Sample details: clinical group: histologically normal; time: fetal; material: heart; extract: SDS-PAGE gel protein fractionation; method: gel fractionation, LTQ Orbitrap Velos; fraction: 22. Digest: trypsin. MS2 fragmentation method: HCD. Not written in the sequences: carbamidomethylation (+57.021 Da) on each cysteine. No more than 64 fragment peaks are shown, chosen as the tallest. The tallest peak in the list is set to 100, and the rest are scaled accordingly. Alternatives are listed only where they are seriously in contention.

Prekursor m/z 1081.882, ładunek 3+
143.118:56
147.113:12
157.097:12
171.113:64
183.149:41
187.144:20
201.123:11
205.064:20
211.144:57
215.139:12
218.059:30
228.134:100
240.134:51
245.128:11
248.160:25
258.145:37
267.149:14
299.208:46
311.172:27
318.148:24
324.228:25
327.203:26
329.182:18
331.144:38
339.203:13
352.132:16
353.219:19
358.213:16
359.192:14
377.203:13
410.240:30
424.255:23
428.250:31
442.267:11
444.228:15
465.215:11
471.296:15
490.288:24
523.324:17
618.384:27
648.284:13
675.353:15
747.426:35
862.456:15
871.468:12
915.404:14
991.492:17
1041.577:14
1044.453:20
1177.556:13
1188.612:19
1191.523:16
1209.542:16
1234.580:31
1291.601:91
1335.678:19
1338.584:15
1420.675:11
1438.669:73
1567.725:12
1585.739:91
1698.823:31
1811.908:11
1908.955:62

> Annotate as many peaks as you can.
147.113 y1, 248.160 y2, 377.203 y3, 490.288 y4, 618.384 y5, 747.426 y6, 862.456 y7, 991.492 y8, 1177.556 y10, 1234.580 y11, 1291.601 y12, 1438.669 y13, 1585.739 y14, 1698.823 y15, 1811.908 y16, 1908.955 y17, 171.113 b2, 228.134 b3, 327.203 b4, 428.250 b5, 871.468 b9, 1041.577 b11, 1188.612 b12, 1335.678 b13, 359.192 y3-H2O, 1567.725 y14-H2O, 410.240 b5-H2O, 523.324 b6-H2O, 143.118 a2, 299.208 a4, 157.097 internal VG, 183.149 internal PL-CO, 187.144 internal TI-CO, 201.123 internal VT, 205.064 internal GM[Oxidation], 211.144 internal PL, 215.139 internal TI, 218.059 internal GC, 240.134 internal EK-H2O, 245.128 internal FP, 258.145 internal EK, 318.148 internal LGM[Oxidation], 324.228 internal PLI, 331.144 internal IGC, 352.132 internal GM[Oxidation]F, 358.213 internal FPL, 444.228 internal IGCI, 465.215 internal LGM[Oxidation]F, 471.296 internal FPLI

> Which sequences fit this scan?
AVGVTIGCILGM[Oxidation]FPLIFFGGGEEDEKLETK
How sure: confident, 99%

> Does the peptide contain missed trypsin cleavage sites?
1 in total, after K26.

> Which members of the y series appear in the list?
y1, y2, y3, y4, y5, y6, y7, y8, y10, y11, y12, y13, y14, y15, y16 and y17.

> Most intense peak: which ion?
The peak at m/z 228.134 is b3: the first 3 residues (AVG), charge 1+.